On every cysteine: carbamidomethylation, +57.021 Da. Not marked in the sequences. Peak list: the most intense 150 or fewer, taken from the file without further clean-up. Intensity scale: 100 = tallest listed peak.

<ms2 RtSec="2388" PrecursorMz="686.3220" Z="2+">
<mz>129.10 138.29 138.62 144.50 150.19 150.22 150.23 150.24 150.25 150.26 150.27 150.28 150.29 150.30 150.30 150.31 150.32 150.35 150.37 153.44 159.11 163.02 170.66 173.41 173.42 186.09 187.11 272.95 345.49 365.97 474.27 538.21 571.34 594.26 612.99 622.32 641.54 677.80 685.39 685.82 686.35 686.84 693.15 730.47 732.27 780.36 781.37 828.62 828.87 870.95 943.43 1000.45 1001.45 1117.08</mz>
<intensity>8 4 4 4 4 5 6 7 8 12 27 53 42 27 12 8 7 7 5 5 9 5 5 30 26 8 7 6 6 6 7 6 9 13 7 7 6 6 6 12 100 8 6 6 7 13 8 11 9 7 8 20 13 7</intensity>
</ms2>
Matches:
1) SVGQGYSVGQSM(+15.99)R (90%)
Chemical formula: C55H90N18O21S | Calculated mass: 1370.6249 Da | Error: +3.3 ppm | Precursor neutral mass: 1370.629 Da | Order not shown by the fragments: S1-V2, G3-Q4, S7-V8, G9-R13
Interpreted peaks: y5+ = 594.26; y7+ = 780.36; y8+ = 943.43; y9+ = 1000.45; b2+ = 187.11; a2+ = 159.11; parent-NH3++ = 677.80; y7+ isotope = 781.37; y9+ isotope = 1001.45

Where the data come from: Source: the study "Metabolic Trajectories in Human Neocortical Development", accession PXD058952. The specimen is from Homo sapiens. Digestion of the proteins employed trypsin. For these measurements the instrument was Orbitrap Fusion and fragmentation was done by HCD.